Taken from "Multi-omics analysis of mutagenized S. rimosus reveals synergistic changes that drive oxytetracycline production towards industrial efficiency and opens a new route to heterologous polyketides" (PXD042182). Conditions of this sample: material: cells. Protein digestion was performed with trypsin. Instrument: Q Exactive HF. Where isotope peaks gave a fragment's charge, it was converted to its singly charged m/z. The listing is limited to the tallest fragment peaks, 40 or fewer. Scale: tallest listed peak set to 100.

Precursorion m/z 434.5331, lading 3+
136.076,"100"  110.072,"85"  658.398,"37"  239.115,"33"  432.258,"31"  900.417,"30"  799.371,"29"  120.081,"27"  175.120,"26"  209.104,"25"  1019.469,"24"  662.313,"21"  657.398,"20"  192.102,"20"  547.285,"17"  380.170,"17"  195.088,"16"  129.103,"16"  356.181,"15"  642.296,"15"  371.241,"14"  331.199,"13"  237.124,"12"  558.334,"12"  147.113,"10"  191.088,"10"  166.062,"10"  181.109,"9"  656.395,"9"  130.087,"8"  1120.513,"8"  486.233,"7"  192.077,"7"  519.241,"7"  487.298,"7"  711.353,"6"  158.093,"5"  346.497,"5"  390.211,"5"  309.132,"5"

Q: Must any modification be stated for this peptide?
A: None.

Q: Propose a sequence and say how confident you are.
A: YTHTHDDGTVR [secure]

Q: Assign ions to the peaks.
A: 110.072 -> imm H | 136.076 -> imm Y | 158.093 -> y1-17 | 175.120 -> y1 | 237.124 -> a2 | 239.115 -> int(TH) | 346.497 -> y9^3 | 432.258 -> y4 | 519.241 -> y9^2 | 547.285 -> y5 | 662.313 -> y6 | 799.371 -> y7 | 900.417 -> y8 | 1019.469 -> y9-18 | 1120.513 -> y10-18